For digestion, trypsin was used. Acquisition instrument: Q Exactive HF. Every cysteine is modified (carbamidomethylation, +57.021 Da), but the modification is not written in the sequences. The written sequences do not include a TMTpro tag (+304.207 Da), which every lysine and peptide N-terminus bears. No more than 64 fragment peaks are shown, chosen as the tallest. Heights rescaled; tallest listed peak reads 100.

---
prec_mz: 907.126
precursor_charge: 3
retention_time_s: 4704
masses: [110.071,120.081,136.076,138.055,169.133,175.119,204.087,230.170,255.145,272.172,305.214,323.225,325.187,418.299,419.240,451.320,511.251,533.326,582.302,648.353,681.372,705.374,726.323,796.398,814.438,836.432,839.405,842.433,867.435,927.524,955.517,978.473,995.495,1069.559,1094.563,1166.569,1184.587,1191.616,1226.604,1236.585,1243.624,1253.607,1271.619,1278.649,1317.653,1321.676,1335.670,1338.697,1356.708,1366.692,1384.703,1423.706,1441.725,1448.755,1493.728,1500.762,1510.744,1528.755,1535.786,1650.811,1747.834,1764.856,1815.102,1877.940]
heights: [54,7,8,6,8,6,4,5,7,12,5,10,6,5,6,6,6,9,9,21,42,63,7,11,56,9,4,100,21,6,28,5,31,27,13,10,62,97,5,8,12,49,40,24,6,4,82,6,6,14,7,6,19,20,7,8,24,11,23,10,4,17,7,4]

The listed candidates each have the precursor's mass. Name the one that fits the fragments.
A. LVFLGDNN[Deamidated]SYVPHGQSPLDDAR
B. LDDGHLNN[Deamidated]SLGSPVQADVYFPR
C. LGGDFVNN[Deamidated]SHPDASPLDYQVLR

Choice B, LDDGHLNN[Deamidated]SLGSPVQADVYFPR. Matched b and y ion counts: 2 for A, 29 for B and 3 for C.

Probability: 99%
Marked peaks: imm(H) (110.071) | imm(F) (120.081) | imm(Y) (136.076) | y1 (175.119) | y2-NH3 (255.145) | y2 (272.172) | intact tag (305.214) | PVQ internal (325.187) | b1 (418.299) | y3 (419.240) | PVQAD internal (511.251) | b2 (533.326) | y4 (582.302) | b3 (648.353) | y5 (681.372) | b4 (705.374) | y6 (796.398) | a5 (814.438) | b5 (842.433) | y7 (867.435) | a6 (927.524) | b6 (955.517) | y8-NH3 (978.473) | y8 (995.495) | b7 (1069.559) | y9 (1094.563) | b8-H2O (1166.569) | b8 (1184.587) | y10 (1191.616) | a9 (1243.624) | b9-H2O (1253.607) | b9 (1271.619) | y11 (1278.649) | y12-H2O (1317.653) | y12 (1335.670) | a10 (1356.708) | b10-H2O (1366.692) | b10 (1384.703) | b11-H2O (1423.706) | b11 (1441.725) | y13 (1448.755) | a12 (1500.762) | b12-H2O (1510.744) | b12 (1528.755) | y14 (1535.786) | y15 (1650.811) | y16-NH3 (1747.834) | y16 (1764.856) | y17 (1877.940)